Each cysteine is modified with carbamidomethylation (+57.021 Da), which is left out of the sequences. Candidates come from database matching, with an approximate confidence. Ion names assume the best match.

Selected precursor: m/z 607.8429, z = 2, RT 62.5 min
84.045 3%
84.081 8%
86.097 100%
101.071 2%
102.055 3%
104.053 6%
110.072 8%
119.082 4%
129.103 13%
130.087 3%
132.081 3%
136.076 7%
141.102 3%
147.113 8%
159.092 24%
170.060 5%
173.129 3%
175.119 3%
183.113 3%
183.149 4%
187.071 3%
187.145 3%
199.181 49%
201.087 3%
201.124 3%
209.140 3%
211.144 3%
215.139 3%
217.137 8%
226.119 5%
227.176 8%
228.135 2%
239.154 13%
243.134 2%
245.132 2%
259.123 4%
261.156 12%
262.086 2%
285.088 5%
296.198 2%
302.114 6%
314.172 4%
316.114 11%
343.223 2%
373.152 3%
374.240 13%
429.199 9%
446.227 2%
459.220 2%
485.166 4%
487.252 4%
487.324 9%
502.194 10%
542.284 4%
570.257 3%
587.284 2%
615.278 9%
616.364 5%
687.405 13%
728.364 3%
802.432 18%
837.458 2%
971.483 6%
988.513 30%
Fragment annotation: y1 +K = 147.113, y2 +N = 261.156, y3 +L = 374.240, y4 +I = 487.324, y5 +E = 616.364, y6 +A = 687.405, y7 +D = 802.432, y8 +W = 988.513, b2 +LI = 227.176, b6 = 728.364, y1-H2O = 129.103, y1-NH3 = 130.087, y8-NH3 = 971.483, a2 = 199.181, int. DA = 187.071, int. AE = 201.087, int. EI-CO = 215.139, int. LN = 228.135, int. EI = 243.134, int. WD = 302.114, int. AEI = 314.172, int. DAE = 316.114, int. WDA = 373.152, int. DAEI = 429.199, int. WDAE = 502.194, immonium E-H2O = 84.045, immonium K-NH3 = 84.081, immonium L/I = 86.097, immonium E = 102.055, immonium W = 159.092
Call: LIWDAEILNK
Conf.: firm
Not ruled out: none
Modifications: none
Calculated monoisotopic mass: 1213.6707 Da
Share of listed intensity explained: 74%
Cleavages seen: 8 of 9
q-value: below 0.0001
Stretches of unproven order: none

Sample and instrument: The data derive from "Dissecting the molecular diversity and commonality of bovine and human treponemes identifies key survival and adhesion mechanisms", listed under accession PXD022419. Experimental condition: organism: Treponema phagedenis; material: cell pellet. Peptides were generated by digestion with trypsin. Mass spectrometer used: Q Exactive.